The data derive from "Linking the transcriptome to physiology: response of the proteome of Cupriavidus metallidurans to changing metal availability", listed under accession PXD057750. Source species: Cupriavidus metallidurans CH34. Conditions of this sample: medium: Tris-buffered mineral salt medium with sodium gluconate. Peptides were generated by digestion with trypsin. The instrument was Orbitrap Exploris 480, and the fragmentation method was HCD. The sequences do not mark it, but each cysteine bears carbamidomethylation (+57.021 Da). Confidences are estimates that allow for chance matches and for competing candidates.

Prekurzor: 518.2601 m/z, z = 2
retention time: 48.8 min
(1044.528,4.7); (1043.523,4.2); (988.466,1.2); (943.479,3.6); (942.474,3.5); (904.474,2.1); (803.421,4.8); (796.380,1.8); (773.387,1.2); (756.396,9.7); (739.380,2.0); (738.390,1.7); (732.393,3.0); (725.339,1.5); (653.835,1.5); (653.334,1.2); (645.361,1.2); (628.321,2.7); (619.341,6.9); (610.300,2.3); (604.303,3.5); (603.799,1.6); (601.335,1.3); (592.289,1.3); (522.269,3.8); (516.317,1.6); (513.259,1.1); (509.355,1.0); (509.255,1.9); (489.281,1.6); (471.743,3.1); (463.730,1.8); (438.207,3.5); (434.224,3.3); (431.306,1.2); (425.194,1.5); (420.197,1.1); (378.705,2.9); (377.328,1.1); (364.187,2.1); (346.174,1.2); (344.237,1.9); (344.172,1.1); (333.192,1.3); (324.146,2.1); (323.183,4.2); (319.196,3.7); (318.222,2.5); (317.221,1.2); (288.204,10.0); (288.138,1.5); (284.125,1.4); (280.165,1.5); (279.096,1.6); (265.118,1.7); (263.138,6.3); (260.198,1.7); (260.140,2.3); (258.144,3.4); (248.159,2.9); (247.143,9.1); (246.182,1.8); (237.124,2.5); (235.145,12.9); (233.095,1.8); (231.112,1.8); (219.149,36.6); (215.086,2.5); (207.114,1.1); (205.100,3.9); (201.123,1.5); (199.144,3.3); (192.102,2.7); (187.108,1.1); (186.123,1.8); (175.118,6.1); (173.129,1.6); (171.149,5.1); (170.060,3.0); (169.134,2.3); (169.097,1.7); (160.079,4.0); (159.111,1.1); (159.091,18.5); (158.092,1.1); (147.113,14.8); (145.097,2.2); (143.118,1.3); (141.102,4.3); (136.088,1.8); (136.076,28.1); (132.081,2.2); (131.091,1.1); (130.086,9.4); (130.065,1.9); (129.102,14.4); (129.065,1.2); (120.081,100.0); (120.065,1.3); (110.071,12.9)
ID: MTASEIDIR
Assignment confidence: fairly high, 90%
Modifications: none; Chemical formula: C42H74N12O16S; Theoretical neutral mass: 1034.5066 Da; Mass error: -1.0 ppm; Explained intensity: 10%; Bonds covered: 7 of 8; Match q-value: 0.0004; Protein match: 3-hydroxyacyl-[acyl-carrier-protein] dehydratase FabZ (fabZ, Q1LNE7); Protein positions: 1-9
Fragment ions:
| m/z | ion |
|---|---|
| 288.204 | y2 |
| 175.118 | y1 |
| 803.421 | y7 |
| 323.183 | y5(2+) |
| 205.100 | a2 |
| 732.393 | y6 |
| 628.321 | y5-17 |
| 215.086 | b2-18 |
| 904.474 | y8 |
| 509.255 | precursor-18(2+) |
| 233.095 | b2 |
| 516.317 | y4 |
| 645.361 | y5 |
| 158.092 | y1-17 |